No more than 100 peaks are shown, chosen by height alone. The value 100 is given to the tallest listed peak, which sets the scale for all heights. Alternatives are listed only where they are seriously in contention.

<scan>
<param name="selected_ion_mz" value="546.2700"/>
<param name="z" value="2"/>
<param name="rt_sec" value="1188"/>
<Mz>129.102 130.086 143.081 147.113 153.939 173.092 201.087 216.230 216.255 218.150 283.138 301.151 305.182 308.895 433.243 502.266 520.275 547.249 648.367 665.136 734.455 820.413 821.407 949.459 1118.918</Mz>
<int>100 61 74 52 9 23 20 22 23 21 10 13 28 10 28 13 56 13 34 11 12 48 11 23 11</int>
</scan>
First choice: AAEGDKSGASAK (confident, 99%)
Modifications: none
Calculated mass: 1090.5255 Da
Bond coverage: 8 of 11
Peak identities: y1-H2O at 129.10; y1-NH3 at 130.09; b2 at 143.08; y1 at 147.11; int. AE-CO at 173.09; int. AE at 201.09; y2 at 218.15; int. GDK at 301.15; y3 at 305.18; y5 at 433.24; y6-H2O at 502.27; y6 at 520.28; y7 at 648.37; y9 at 820.41; y10 at 949.46

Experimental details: The sample: material: conidial surface peptides (trypsin shaving); medium: potato dextrose agar. Proteins were proteolysed with trypsin. Mass spectrometer used: Q Exactive HF.